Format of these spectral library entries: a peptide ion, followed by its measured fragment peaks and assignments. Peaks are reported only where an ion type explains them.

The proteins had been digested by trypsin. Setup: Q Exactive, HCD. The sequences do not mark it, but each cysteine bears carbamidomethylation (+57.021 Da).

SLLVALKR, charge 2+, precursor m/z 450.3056
peak_mz=158.093; h=9; label=y1-NH3,
peak_mz=173.129; h=100; label=a2,
peak_mz=175.119; h=51; label=y1,
peak_mz=183.114; h=12; label=b2-H2O,
peak_mz=201.124; h=70; label=b2,
peak_mz=284.197; h=11; label=int LVA,
peak_mz=314.208; h=15; label=b3,
peak_mz=416.299; h=8; label=y3,
peak_mz=487.336; h=56; label=y4,
peak_mz=586.404; h=52; label=y5,
peak_mz=699.490; h=51; label=y6
Certainty: 0.95

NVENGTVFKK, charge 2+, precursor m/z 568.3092
peak_mz=120.081; h=13; label=imm F,
peak_mz=129.103; h=76; label=y1-H2O,
peak_mz=130.087; h=20; label=y1-NH3,
peak_mz=147.113; h=32; label=y1,
peak_mz=186.124; h=100; label=a2,
peak_mz=214.119; h=19; label=b2,
peak_mz=275.209; h=9; label=y2,
peak_mz=343.162; h=6; label=b3,
peak_mz=422.277; h=11; label=y3,
peak_mz=679.416; h=7; label=y6,
peak_mz=776.435; h=5; label=y7-NH3,
peak_mz=793.459; h=15; label=y7,
peak_mz=904.496; h=6; label=y8-H2O,
peak_mz=922.502; h=34; label=y8
Certainty: 0.99

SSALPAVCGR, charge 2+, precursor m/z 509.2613
peak_mz=141.102; h=4; label=int PA-CO,
peak_mz=147.077; h=3; label=a2,
peak_mz=157.061; h=28; label=b2-H2O,
peak_mz=158.092; h=2; label=y1-NH3,
peak_mz=169.097; h=9; label=int PA,
peak_mz=175.071; h=4; label=b2,
peak_mz=175.119; h=4; label=y1,
peak_mz=228.098; h=62; label=b3-H2O,
peak_mz=232.140; h=3; label=y2,
peak_mz=246.109; h=22; label=b3,
peak_mz=260.108; h=2; label=int VC,
peak_mz=268.166; h=3; label=int PAV,
peak_mz=330.168; h=10; label=y6++,
peak_mz=331.199; h=4; label=a4,
peak_mz=359.193; h=1; label=b4,
peak_mz=375.144; h=5; label=y3-NH3,
peak_mz=392.171; h=5; label=y3,
peak_mz=428.195; h=2; label=int PAVC,
peak_mz=491.239; h=8; label=y4,
peak_mz=562.277; h=13; label=y5,
peak_mz=642.305; h=5; label=y6-NH3,
peak_mz=659.330; h=100; label=y6,
peak_mz=772.416; h=4; label=y7,
peak_mz=843.451; h=4; label=y8
Certainty: 0.99

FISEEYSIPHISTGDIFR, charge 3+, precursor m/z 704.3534
peak_mz=120.081; h=100; label=imm F,
peak_mz=136.076; h=11; label=imm Y,
peak_mz=171.077; h=3; label=int ST-H2O,
peak_mz=173.128; h=3; label=int IS-CO,
peak_mz=175.119; h=8; label=y1,
peak_mz=189.087; h=9; label=int ST,
peak_mz=199.071; h=2; label=int SE-H2O,
peak_mz=201.123; h=4; label=int IS,
peak_mz=207.125; h=5; label=int PH-CO,
peak_mz=217.082; h=17; label=int SE,
peak_mz=223.155; h=4; label=int HI-CO,
peak_mz=233.092; h=2; label=int YS-H2O,
peak_mz=233.165; h=76; label=a2,
peak_mz=235.119; h=31; label=int PH,
peak_mz=251.104; h=2; label=int YS,
peak_mz=251.150; h=2; label=int HI,
peak_mz=259.092; h=4; label=int EE,
peak_mz=261.160; h=12; label=b2,
peak_mz=265.118; h=3; label=int EY-CO,
peak_mz=275.103; h=3; label=int EY-H2O,
peak_mz=293.113; h=3; label=int EY,
peak_mz=322.188; h=2; label=y2,
peak_mz=328.114; h=3; label=int SEE-H2O,
peak_mz=330.183; h=3; label=b3-H2O,
peak_mz=346.125; h=18; label=int SEE,
peak_mz=348.201; h=7; label=int IPH,
peak_mz=362.135; h=7; label=int EYS-H2O,
peak_mz=380.148; h=2; label=int EYS,
peak_mz=435.274; h=15; label=y3,
peak_mz=509.188; h=4; label=int SEEY,
peak_mz=523.276; h=8; label=y9++,
peak_mz=571.802; h=15; label=y10++,
peak_mz=607.323; h=3; label=y5,
peak_mz=795.400; h=26; label=y7,
peak_mz=908.484; h=21; label=y8,
peak_mz=925.955; h=2; label=y16++,
peak_mz=926.454; h=2; label=y16++ M+1,
peak_mz=1045.542; h=9; label=y9,
peak_mz=1125.573; h=3; label=y10-NH3,
peak_mz=1142.596; h=82; label=y10,
peak_mz=1342.717; h=4; label=y12
Certainty: 0.99

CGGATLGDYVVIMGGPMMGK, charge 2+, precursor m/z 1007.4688
peak_mz=129.102; h=100; label=y1-H2O,
peak_mz=130.086; h=32; label=y1-NH3,
peak_mz=136.076; h=64; label=imm Y,
peak_mz=147.113; h=47; label=y1,
peak_mz=204.136; h=26; label=y2,
peak_mz=275.081; h=73; label=b3,
peak_mz=286.142; h=28; label=int LGD,
peak_mz=335.174; h=46; label=y3,
peak_mz=346.119; h=27; label=b4,
peak_mz=429.155; h=33; label=b5-H2O,
peak_mz=563.269; h=69; label=y5,
peak_mz=620.292; h=42; label=y6,
peak_mz=677.314; h=73; label=y7,
peak_mz=808.352; h=57; label=y8,
peak_mz=921.441; h=45; label=y9,
peak_mz=1020.504; h=45; label=y10,
peak_mz=1454.663; h=34; label=y14
Certainty: 0.99

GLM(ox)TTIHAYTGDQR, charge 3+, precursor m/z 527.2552
peak_mz=136.076; h=49; label=imm Y,
peak_mz=143.118; h=100; label=a2,
peak_mz=158.093; h=15; label=y1-NH3,
peak_mz=171.113; h=26; label=b2,
peak_mz=175.119; h=51; label=y1,
peak_mz=286.150; h=9; label=y2-NH3,
peak_mz=303.178; h=96; label=y2,
peak_mz=332.125; h=8; label=int M(ox)TT-H2O,
peak_mz=350.138; h=8; label=int M(ox)TT,
peak_mz=361.167; h=8; label=y6-H2O++,
peak_mz=370.173; h=27; label=y6++,
peak_mz=474.222; h=15; label=y8++,
peak_mz=576.275; h=16; label=y5,
peak_mz=739.339; h=22; label=y6,
peak_mz=810.373; h=35; label=y7,
peak_mz=947.431; h=25; label=y8
Certainty: 0.99